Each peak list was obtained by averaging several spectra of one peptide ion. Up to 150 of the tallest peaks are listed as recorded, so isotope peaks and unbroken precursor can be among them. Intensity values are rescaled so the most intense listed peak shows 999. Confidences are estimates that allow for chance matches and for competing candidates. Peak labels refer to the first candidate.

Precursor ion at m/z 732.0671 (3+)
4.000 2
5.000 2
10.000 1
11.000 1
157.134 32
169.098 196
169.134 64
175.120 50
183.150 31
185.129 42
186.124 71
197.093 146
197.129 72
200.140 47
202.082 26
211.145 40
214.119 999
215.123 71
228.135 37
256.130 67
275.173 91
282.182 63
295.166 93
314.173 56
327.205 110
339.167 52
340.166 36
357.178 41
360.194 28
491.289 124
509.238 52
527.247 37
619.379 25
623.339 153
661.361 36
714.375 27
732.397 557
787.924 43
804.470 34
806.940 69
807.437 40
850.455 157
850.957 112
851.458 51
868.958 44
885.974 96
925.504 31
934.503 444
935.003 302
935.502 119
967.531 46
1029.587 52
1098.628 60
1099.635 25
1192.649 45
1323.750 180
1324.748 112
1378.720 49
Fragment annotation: 295.166 -> y2 | 491.289 -> y4 | 619.379 -> y5 | 1098.628 -> y9 | 1323.750 -> y11 | 806.940 -> y14²⁺ | 850.455 -> y15²⁺ | 885.974 -> y16²⁺ | 934.503 -> y17²⁺ | 623.339 -> y17³⁺ | 214.119 -> b2 | 327.205 -> b3 | 925.504 -> y17-H2O²⁺ | 197.093 -> b2-NH3 | 186.124 -> a2 | 169.098 -> int PA | 169.134 -> int PV-CO | 183.150 -> int LP-CO | 197.129 -> int PV | 200.140 -> int NL-CO | 211.145 -> int LP | 228.135 -> int NL | 256.130 -> int PAS | 282.182 -> int LPA | 357.178 -> int PAST | 360.194 -> int PVY | 714.375 -> int PEKPVY | 215.123 -> b2 iso1 | 807.437 -> y14²⁺ iso1 | 850.957 -> y15²⁺ iso1 | 851.458 -> y15²⁺ iso2 | 935.003 -> y17²⁺ iso1 | 935.502 -> y17²⁺ iso2 | 1099.635 -> y9 iso1 | 1324.748 -> y11 iso1
Best match: VNLPASTSTPQPRPEKPVYL
Conf.: 0.99
Also possible: none
PTMs: none
Calculated monoisotopic mass: 2193.1794 Da
Protein's organism: Escherichia coli
Residues whose order the peaks leave open: V1-N2, T7-T9, P10-Q11, P12-E15, P17-V18, Y19-L20

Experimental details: Sample species: Escherichia coli. The method of fragmentation was HCD.